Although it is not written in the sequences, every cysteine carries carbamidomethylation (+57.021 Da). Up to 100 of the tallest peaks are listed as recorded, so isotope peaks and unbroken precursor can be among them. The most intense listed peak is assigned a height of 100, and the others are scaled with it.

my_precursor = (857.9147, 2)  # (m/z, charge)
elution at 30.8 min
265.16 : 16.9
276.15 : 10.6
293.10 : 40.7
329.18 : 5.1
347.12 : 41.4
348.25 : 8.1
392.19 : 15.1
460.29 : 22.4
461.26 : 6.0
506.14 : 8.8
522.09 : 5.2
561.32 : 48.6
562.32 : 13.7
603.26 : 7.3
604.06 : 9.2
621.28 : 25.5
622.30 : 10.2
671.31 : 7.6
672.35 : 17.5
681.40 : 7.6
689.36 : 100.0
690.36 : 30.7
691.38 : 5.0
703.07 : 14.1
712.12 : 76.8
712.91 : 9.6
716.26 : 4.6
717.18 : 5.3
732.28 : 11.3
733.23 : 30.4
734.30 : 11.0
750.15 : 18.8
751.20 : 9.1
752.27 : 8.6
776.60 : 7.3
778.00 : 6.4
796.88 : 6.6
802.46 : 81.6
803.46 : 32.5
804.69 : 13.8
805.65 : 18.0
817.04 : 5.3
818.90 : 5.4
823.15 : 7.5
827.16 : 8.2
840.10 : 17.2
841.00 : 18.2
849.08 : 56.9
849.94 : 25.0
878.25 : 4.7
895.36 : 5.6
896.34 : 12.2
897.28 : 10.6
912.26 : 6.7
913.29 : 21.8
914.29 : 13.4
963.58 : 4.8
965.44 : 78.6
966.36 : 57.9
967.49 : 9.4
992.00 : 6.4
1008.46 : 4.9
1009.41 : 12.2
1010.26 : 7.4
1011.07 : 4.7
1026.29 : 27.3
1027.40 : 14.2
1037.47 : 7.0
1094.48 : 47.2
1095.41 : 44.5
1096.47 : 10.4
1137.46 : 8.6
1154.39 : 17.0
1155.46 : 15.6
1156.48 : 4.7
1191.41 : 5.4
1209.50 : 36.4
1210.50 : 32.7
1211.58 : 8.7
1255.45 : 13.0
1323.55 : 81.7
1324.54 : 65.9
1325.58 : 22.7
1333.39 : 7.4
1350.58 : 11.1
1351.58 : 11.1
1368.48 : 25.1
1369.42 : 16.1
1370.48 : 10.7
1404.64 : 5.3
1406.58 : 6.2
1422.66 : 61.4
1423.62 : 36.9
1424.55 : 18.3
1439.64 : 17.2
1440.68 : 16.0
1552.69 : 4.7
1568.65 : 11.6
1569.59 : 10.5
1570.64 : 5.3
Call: YEVNDEYIQTLAEK
Match probability: 99%
Modified residues: none | Elemental formula: C76H115N17O28 | Calculated mass: 1713.8097 Da | Error: +3.0 ppm | Share of listed intensity explained: 79% | Protein: CTP synthase (pyrG, A0AAC9QYV7) | Location: 466-479 | Protein's organism: Eubacterium limosum | Neutral mass: 1713.815 Da
Fragment assignments:
* 689.36 = y6
* 1323.55 = y11
* 802.46 = y7
* 965.44 = y8
* 712.12 = y12^2+
* 1324.54 = y11 M+1
* 1422.66 = y12
* 966.36 = y8 M+1
* 849.08 = precursor-18^2+
* 561.32 = y5
* 1094.48 = y9
* 347.12 = y3
* 293.10 = b2
* 1423.62 = y12 M+1
* 1209.50 = y10
* 1210.50 = y10 M+1
* 803.46 = y7 M+1
* 690.36 = y6 M+1
* 733.23 = b6-17
* 1026.29 = b8
* 621.28 = b5
* 1368.48 = b11
* 460.29 = y4
* 913.29 = b7
* 750.15 = b6
* 672.35 = y6-17
* 1439.64 = b12
* 1154.39 = b9
* 265.16 = a2
* 1369.42 = b11 M+1
* 1440.68 = b12 M+1
* 1155.46 = b9 M+1
* 392.19 = b3
* 1027.40 = b8 M+1
* 562.32 = y5 M+1
* 914.29 = b7 M+1
* 1255.45 = b10
* 896.34 = b7-17
* 1009.41 = b8-17
* 1568.65 = b13
* 732.28 = b6-18
* 1350.58 = b11-18
* 734.30 = b6-17 M+1
* 276.15 = y2
* 1569.59 = b13 M+1
* 622.30 = b5 M+1
* 604.06 = b5-17
* 751.20 = b6 M+1
* 506.14 = b4
* 1137.46 = b9-17
* 671.31 = y6-18
* 1010.26 = b8-17 M+1
* 603.26 = b5-18
* 461.26 = y4 M+1
* 895.36 = b7-18
* 1404.64 = y12-18
* 329.18 = y3-18
* 1008.46 = b8-18

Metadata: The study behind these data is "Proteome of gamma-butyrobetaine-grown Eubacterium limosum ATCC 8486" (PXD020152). Sample origin: Eubacterium limosum. Sample details: strain: ATCC 8486; genome: CP019962.1; material: cells; treatment: gamma-butyrobetaine as growth substrate; dose: 50 mM; medium: defined anaerobic low salt medium. Enzyme: trypsin. Data acquired on Orbitrap Fusion. Low-resolution MS/MS; allow 0.5 m/z on fragment masses.